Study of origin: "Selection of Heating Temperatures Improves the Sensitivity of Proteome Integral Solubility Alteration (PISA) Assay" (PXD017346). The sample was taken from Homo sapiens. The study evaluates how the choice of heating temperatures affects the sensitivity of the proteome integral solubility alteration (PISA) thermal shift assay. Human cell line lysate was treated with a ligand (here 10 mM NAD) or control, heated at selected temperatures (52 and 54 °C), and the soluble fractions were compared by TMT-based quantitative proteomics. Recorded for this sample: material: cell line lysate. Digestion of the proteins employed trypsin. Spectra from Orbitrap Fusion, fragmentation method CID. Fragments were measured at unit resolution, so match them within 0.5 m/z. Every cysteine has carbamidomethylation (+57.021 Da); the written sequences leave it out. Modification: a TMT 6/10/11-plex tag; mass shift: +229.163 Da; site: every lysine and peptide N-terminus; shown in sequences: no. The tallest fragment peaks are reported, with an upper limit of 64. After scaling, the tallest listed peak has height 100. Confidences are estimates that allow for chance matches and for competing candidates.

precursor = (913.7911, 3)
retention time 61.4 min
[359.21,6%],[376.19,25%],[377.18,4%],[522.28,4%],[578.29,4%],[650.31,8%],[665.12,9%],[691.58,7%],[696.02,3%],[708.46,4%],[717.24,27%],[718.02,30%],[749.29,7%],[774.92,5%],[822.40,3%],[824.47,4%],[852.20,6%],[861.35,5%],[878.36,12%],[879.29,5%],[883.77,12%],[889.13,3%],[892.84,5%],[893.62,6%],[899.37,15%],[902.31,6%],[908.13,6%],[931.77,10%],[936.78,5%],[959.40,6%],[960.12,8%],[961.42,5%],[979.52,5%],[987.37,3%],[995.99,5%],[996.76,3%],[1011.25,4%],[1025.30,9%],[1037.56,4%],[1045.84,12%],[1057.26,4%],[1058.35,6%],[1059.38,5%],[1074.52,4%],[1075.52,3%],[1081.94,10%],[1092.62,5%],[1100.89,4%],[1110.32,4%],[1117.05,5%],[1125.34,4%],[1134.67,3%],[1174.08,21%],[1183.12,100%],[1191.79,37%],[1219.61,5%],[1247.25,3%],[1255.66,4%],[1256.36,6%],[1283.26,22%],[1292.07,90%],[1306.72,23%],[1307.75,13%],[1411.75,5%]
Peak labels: -
Best match: no confident match